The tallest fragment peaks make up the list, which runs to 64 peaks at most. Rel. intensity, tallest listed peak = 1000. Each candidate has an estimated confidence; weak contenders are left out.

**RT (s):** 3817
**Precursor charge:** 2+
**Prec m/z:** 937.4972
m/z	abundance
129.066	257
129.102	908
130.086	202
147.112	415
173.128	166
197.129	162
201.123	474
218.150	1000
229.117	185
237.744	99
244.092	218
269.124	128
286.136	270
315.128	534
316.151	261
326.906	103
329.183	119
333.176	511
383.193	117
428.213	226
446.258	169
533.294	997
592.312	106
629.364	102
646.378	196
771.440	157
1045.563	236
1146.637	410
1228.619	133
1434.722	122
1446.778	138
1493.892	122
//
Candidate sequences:
  AGADLGDKTASQLISLDAK, probability 0.99
PTMs: none | Formula: C79H136N22O30 | Precursor error: +0.3 ppm | Share of listed intensity explained: 80% | Bonds covered: 10 of 18 | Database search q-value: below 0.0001 | Protein match: Probable manganese-dependent inorganic pyrophosphatase (ppaC, A0A0B6AIG3) | Location: 187-205 | Measured neutral mass: 1872.980 Da | Order not shown by the fragments: A1-G2, A3-D4, G6-K8, T9-L13
What each peak is: 218.150 = y2, 533.294 = y5, 129.102 = y1-H2O, 315.128 = b4, 333.176 = y3, 201.123 = y2-NH3, 147.112 = y1, 1146.637 = y11, 316.151 = y3-NH3, 129.066 = b2, 428.213 = b5, 244.092 = int GAD, 130.086 = y1-NH3, 646.378 = y6, 229.117 = int DL, 446.258 = y4, 1446.778 = y14, 1228.619 = b13, 329.183 = int SQL

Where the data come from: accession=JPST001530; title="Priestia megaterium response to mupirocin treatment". The material is from Priestia megaterium NBRC 15308 = ATCC 14581. Sample details: strain: NBRC 15308 (ATCC 14581). Enzyme: trypsin. Recorded on Q Exactive.